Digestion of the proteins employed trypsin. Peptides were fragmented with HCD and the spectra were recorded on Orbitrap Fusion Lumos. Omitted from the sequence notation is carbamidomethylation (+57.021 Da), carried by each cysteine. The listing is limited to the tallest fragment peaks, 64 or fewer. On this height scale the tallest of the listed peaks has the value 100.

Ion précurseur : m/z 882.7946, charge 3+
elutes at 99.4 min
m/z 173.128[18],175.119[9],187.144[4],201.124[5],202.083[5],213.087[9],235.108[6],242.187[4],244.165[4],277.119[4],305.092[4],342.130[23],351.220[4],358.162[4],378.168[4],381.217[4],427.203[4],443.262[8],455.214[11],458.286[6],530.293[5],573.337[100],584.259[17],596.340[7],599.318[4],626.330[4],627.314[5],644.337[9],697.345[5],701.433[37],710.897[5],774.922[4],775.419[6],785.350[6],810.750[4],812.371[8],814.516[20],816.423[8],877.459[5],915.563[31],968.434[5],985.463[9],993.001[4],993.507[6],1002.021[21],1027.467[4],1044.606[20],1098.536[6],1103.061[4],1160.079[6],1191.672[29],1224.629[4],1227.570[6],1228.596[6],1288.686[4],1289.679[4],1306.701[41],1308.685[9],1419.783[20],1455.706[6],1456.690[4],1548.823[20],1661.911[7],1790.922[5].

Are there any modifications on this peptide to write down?
No, none.

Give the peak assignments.
175.119,y1
573.337,y5
701.433,y6
351.220,y6++
814.516,y7
915.563,y8
458.286,y8++
1044.606,y9
1191.672,y10
596.340,y10++
1306.701,y11
1419.783,y12
1548.823,y13
774.922,y13++
1661.911,y14
1002.021,y17++
201.124,b2
443.262,b4
530.293,b5
644.337,b6
985.463,b9
1098.536,b10
1455.706,b13
1288.686,y11-H2O
1289.679,y11-NH3
993.507,y17-NH3++
626.330,b6-H2O
627.314,b6-NH3
968.434,b9-NH3
173.128,a2
202.083,int. NS
213.087,int. PD
242.187,int. LK
277.119,int. FE
342.130,int. PDE
358.162,int. DEI
378.168,int. FET
455.214,int. PDEI
584.259,int. PDEIE
697.345,int. PDEIEI
775.419,y13++ iso1

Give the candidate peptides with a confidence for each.
1) SLKNSNPDEIEIDFETLKPSTLR - almost certain, 99%

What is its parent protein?
Bromodomain-containing protein 4 (BRD4, O60885), residues 643 to 665.

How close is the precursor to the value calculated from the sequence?
Since the calculated m/z is 882.7922, the error works out to +2.7 ppm.

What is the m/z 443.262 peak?
That's b4 at m/z 443.262, in other words the first 4 residues (SLKN), charge 1+.

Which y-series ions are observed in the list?
y1, y5, y6, y7, y8, y9, y10, y11, y12, y13, y14 and y17.